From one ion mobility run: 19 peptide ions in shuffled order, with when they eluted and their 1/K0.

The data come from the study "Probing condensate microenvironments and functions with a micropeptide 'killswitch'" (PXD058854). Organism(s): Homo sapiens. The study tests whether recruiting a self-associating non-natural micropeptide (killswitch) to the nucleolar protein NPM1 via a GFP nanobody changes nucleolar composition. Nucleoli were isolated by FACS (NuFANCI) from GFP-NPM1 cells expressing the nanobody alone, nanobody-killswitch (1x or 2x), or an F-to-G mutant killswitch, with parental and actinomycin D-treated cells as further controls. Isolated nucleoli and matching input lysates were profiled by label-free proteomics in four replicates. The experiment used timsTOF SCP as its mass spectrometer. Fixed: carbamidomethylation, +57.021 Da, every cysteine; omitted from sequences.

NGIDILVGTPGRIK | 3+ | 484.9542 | 38.2 min | 0.824
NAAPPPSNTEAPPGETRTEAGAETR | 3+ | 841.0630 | 16.0 min | 0.945
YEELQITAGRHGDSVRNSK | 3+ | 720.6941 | 18.4 min | 0.928
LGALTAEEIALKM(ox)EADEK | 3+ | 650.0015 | 43.7 min | 0.937
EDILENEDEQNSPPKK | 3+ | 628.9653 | 18.7 min | 0.854
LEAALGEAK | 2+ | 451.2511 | 19.2 min | 0.777
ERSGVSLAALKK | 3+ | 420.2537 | 19.6 min | 0.750
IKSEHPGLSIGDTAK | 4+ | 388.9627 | 18.7 min | 0.754
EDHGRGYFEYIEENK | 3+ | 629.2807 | 29.2 min | 0.831
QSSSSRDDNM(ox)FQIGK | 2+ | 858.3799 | 18.6 min | 1.048
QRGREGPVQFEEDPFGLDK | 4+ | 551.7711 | 36.8 min | 0.843
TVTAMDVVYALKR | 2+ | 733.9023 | 42.6 min | 1.081
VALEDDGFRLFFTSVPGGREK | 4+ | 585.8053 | 49.6 min | 0.864
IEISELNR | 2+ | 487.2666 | 26.6 min | 0.815
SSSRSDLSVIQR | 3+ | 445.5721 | 19.4 min | 0.729
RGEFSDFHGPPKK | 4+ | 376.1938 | 15.9 min | 0.685
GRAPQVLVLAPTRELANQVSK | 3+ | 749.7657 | 37.8 min | 0.978
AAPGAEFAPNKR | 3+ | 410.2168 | 16.5 min | 0.752
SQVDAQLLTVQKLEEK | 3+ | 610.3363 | 36.3 min | 0.906